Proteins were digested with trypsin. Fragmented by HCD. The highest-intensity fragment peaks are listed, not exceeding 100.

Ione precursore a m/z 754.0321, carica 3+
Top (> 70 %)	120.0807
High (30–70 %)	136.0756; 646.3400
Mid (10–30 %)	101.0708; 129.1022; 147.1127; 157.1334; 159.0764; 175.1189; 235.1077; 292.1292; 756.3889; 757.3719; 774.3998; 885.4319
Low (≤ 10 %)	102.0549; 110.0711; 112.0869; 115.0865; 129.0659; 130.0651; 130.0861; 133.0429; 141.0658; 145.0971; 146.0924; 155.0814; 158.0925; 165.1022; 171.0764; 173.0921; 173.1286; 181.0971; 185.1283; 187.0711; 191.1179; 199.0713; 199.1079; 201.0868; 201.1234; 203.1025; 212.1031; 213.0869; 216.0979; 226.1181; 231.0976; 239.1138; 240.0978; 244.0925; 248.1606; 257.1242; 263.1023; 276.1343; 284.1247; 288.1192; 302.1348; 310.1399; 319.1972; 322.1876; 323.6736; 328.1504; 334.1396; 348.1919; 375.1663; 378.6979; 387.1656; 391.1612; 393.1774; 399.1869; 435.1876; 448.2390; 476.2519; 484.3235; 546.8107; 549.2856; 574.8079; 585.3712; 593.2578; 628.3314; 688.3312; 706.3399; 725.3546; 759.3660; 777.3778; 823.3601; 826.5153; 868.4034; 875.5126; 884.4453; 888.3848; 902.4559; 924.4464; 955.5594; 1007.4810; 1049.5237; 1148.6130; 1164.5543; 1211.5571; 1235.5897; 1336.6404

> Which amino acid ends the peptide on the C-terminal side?
Lysine, written K.

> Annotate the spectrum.
imm. Q (101.07) | imm. E (102.05) | imm. F (120.08) | y1-H2O (129.10) | y1-NH3 (130.09) | imm. Y (136.08) | internal TA-CO (145.10) | y1 (147.11) | internal TA-H2O (155.08) | a2 (157.13) | internal AD-CO (159.08) | internal TA (173.09) | internal PT-H2O (181.10) | b2 (185.13) | internal AD (187.07) | internal PT (199.11) | internal EA (201.09) | internal TE-CO (203.10) | internal TE-H2O (213.09) | internal QP (226.12) | internal TE (231.10) | internal DF-CO (235.11) | y2 (248.16) | internal QQ (257.12) | internal DF (263.10) | internal FQ (276.13) | internal TEA-H2O (284.12) | internal TAD (288.12) | internal YQ (292.13) | internal TEA (302.13) | internal PTE-H2O (310.14) | y3 (319.20) | y6++ (323.67) | internal PTE (328.15) | internal ADF (334.14) | b3 (348.19) | internal YQT-H2O (375.17) | y7-H2O++ (378.70) | internal DFQ (391.16) | internal YQT (393.18) | internal PTEA (399.19) | internal FTAD (435.19) | y4 (448.24) | b4 (476.25) | y5 (549.29) | y6-H2O (628.33) | y6 (646.34) | b6-H2O (688.33) | b6 (706.34) | y7-H2O (756.39) | y7-NH3 (757.37) | b7-H2O (759.37) | y7 (774.40) | b7 (777.38) | y8-H2O (884.45) | y8-NH3 (885.43) | y8 (902.46) | b8 (924.45) | b9-H2O (1007.48) | y9 (1049.52) | y10 (1164.55) | b11 (1211.56) | y11 (1235.59) | y12 (1336.64)

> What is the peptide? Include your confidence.
1. ALYQTEAFTADFQQPTEATK (confidence 99%)

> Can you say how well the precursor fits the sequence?
+2.2 ppm, based on a calculated m/z of 754.0305.